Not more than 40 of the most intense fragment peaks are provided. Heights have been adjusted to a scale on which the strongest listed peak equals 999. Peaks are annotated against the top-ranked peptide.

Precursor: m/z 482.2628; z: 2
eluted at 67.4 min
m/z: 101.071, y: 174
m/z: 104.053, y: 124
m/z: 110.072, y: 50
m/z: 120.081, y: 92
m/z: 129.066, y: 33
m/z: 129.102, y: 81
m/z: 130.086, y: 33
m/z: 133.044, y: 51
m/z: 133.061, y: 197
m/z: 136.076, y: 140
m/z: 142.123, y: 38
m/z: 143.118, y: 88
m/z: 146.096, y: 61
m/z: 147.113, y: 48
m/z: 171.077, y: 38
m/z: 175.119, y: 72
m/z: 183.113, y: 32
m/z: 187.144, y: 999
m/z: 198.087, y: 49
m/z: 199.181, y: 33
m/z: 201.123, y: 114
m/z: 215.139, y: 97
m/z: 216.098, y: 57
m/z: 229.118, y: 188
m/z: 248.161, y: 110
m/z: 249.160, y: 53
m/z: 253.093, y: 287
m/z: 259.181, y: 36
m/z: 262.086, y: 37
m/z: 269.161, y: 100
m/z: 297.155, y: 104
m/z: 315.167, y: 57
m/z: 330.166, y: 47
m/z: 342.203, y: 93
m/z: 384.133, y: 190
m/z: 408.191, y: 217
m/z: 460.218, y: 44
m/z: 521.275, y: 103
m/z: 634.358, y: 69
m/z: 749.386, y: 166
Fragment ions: 129.102 = y1-H2O+ | 130.086 = y1-NH3+ | 133.044 = imm. C(cam) | 147.113 = y1+ | 187.144 = a2+ | 201.123 = LD-CO internal | 215.139 = b2+ | 229.118 = LD internal | 248.161 = y2+ | 262.086 = C[Carbamidomethyl]T internal | 330.166 = b3+ | 342.203 = LDL internal | 408.191 = y3+ | 521.275 = y4+ | 634.358 = y5+ | 749.386 = y6+
Best candidate: TLDLLC[Carbamidomethyl]TK (firm)
Mods: carbamidomethylation on C6 | Explained intensity: 53% | Backbone bonds with an ion: 6 of 7 | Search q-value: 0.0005 | Specificity: one end was not made by the enzyme | Order not fixed by the main ion series: T1-L2

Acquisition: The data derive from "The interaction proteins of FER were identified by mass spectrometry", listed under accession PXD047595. The analysed material came from Arabidopsis thaliana. Sample details: genotype: FER-GFP transgenic; treatment: FER-GFP pull-down. Cleaved with trypsin. Measured on Q Exactive Plus (HCD).